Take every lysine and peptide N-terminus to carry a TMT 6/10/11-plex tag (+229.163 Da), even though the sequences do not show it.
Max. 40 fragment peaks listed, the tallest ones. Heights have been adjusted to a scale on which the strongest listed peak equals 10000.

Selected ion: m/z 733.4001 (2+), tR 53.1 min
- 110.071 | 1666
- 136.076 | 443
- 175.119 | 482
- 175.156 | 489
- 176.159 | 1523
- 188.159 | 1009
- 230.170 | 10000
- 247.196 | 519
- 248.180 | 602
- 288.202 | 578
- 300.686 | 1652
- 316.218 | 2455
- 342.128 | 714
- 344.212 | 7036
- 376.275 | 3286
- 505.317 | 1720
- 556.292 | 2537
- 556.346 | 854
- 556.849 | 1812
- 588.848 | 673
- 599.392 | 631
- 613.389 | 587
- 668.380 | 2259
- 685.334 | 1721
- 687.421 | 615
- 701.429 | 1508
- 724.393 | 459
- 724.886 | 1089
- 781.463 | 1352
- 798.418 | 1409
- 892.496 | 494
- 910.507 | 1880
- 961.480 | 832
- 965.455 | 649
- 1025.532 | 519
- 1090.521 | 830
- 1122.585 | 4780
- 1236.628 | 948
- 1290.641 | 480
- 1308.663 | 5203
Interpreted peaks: 376.275 y1 +K; 505.317 y2 +E; 668.380 y3 +Y; 781.463 y4 +L; 910.507 y5 +E; 1025.532 y6 +D; 1122.585 y7 +P; 344.212 b1 +N; 556.292 b3 +PD; 685.334 b4 +E; 798.418 b5 +L; 961.480 b6 +Y; 1090.521 b7 +E; 892.496 y5-H2O; 316.218 a1; 724.393 parent-H2O(2+); 724.886 parent-NH3(2+); 342.128 internal PDE; 136.076 Y immonium; 230.170 tag ion
ID: NPDELYEK
Est. probability: 0.99
Mods: only the fixed ones; Theoretical neutral mass: 1464.7866 Da; Precursor mass error: -0.7 ppm

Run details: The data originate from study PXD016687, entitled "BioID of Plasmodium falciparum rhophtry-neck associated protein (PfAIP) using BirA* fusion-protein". This sample is of Plasmodium falciparum origin. The study characterises the rhoptry protein ARO and its interacting protein AIP in Plasmodium falciparum and their role in red blood cell invasion. Proximity biotinylation (DiQ-BioID) was used: parasites expressing PfAIP-2xFKBP-GFP and a mCherry-FRB-BirA* ligase were split into rapalog-treated and untreated cultures, biotinylated proteins were enriched and compared by TMT labelling. Conditions of this sample: material: schizont-infected erythrocytes; genotype: PfAIP-2xFKBP-GFP with mCherry-FRB-BirA* ligase; extract: streptavidin enrichment of biotinylated proteins; method: TMT labelling, nanoLC-MS/MS Q Exactive Plus, positive DDA; mixed samples: rapalog-treated and untreated. Proteins were digested with trypsin.